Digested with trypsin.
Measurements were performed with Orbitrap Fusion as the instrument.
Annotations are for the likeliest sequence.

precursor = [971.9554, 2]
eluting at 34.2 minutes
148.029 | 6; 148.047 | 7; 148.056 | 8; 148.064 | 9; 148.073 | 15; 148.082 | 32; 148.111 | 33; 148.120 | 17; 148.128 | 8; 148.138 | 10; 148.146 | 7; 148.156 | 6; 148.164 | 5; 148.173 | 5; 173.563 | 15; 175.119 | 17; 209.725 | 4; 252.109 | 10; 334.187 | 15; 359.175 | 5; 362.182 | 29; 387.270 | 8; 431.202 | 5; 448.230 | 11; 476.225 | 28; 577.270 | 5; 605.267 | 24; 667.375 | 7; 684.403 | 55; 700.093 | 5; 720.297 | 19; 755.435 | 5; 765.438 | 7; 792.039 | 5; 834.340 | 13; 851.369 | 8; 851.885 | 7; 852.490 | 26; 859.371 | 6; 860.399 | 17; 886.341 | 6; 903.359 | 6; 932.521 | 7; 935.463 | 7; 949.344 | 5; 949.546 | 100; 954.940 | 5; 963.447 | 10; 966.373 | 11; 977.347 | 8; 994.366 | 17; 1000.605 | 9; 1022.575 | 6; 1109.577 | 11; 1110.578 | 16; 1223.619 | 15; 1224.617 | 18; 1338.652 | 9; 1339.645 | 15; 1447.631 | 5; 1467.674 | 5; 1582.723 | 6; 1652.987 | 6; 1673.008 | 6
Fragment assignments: 175.119 y1, 387.270 y3, 684.403 y6, 755.435 y7, 852.490 y8, 949.546 y9, 1109.577 y10, 1223.619 y11, 1338.652 y12, 1467.674 y13, 362.182 b3, 476.225 b4, 605.267 b5, 720.297 b6, 834.340 b7, 994.366 b8, 667.375 y6-17, 932.521 y9-17, 977.347 b8-17, 334.187 a3, 448.230 a4, 577.270 a5, 966.373 a8, 963.447 parent-17^2, 252.109 int HN, 1224.617 y11 isotope, 1339.645 y12 isotope
Top candidate: [-17.0265]-QIHNEDNC[+57.0215]PPAPAEVLR
Assignment confidence: 0.99
Mods: cyclisation to pyroglutamate on the N-terminus and carbamidomethylation on C8
Monoisotopic mass: 1941.9003 Da
Precursor mass error: -2.1 ppm
Share of listed intensity explained: 60%
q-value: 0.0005
Measured neutral mass: 1941.896 Da